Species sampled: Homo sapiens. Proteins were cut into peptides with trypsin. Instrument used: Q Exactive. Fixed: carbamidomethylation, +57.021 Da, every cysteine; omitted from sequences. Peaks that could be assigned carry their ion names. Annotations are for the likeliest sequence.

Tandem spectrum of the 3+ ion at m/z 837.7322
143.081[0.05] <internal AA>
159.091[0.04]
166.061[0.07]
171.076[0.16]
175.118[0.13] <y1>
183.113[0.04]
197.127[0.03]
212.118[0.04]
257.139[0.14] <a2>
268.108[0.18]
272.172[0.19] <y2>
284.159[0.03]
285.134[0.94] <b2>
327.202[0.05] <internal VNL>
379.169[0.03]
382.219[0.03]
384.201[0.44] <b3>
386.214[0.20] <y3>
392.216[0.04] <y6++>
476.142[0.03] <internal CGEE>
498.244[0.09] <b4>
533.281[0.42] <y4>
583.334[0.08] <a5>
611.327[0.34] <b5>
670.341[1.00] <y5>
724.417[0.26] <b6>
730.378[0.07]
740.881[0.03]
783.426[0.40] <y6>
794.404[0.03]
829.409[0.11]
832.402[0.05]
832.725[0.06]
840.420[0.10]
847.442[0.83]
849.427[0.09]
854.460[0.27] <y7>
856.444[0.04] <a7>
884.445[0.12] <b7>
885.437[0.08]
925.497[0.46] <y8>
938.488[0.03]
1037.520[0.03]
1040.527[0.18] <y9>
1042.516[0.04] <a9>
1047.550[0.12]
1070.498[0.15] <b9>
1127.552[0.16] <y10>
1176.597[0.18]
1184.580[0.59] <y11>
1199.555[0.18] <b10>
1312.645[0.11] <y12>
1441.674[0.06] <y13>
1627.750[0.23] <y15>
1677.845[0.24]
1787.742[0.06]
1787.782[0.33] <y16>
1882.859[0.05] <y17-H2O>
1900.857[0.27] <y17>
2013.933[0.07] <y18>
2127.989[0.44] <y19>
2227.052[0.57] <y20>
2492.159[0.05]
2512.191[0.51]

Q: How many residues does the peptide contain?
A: 22 amino acid residues.

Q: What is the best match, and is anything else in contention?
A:
* FHVNLLCGEEQGSDAALHFNPR | firm, 99%

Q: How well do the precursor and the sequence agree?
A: The m/z should be 837.7326 in theory, so the error is -0.5 ppm.

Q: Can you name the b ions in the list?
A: b2, b3, b4, b5, b6, b7, b9 and b10.

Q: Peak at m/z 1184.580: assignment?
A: The peak at m/z 1184.580 is y11: the last 11 residues (GSDAALHFNPR), charge 1+.

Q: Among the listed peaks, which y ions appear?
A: y1, y2, y3, y4, y5, y6, y7, y8, y9, y10, y11, y12, y13, y15, y16, y17, y18, y19 and y20.